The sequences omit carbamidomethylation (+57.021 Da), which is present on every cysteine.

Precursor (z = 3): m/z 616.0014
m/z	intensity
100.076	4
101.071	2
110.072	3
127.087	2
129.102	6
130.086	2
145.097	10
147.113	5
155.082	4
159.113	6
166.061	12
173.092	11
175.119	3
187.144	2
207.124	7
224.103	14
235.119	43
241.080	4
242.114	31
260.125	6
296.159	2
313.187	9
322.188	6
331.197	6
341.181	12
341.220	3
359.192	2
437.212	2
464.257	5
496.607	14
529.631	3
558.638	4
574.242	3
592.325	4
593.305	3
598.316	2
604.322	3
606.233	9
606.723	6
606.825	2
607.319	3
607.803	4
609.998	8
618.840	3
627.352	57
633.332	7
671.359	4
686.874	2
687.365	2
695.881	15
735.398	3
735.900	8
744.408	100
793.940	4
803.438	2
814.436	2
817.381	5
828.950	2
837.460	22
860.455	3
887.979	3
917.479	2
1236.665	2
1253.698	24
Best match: ATSVPHPVSRPLNNTQK (0.99)
PTMs: none | Chemical formula: C79H132N26O25 | Precursor error: -1.8 ppm | Matched intensity: 75% | Bonds covered: 9 of 16 | From protein: Aurora kinase A (AURKA, O14965) | Position in protein: 81-97 | Order not fixed by the main ion series: P7-R10, P11-N14, T15-Q16
Fragment ions:
100.076	4	none
101.071	2	imm(Q)
110.072	3	imm(H)
127.087	2	none
129.102	6	y1-H2O
130.086	2	y1-NH3
145.097	10	a2
147.113	5	y1
155.082	4	b2-H2O
159.113	6	none
166.061	12	none
173.092	11	b2
175.119	3	none
187.144	2	none
207.124	7	int(PH-CO)
224.103	14	none
235.119	43	int(PH)
241.080	4	none
242.114	31	b3-H2O
260.125	6	b3
296.159	2	none
313.187	9	none
322.188	6	none
331.197	6	a4
341.181	12	b4-H2O
341.220	3	none
359.192	2	b4
437.212	2	none
464.257	5	none
496.607	14	none
529.631	3	y14+++
558.638	4	y15+++
574.242	3	none
592.325	4	y16+++
593.305	3	b6
598.316	2	none
604.322	3	none
606.233	9	none
606.723	6	none
606.825	2	none
607.319	3	none
607.803	4	none
609.998	8	prec-H2O+++
618.840	3	y11-NH3++
627.352	57	y11++
633.332	7	none
671.359	4	none
686.874	2	y12-H2O++
687.365	2	y12-NH3++
695.881	15	y12++
735.398	3	y13-H2O++
735.900	8	b14++
744.408	100	y13++
793.940	4	y14++
803.438	2	none
814.436	2	y7
817.381	5	none
828.950	2	y15-NH3++
837.460	22	y15++
860.455	3	none
887.979	3	y16++
917.479	2	none
1236.665	2	y11-NH3
1253.698	24	y11

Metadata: The analysed material came from Homo sapiens. Experimental condition: material: cultured breast cancer cells. MS2 fragmentation method: HCD.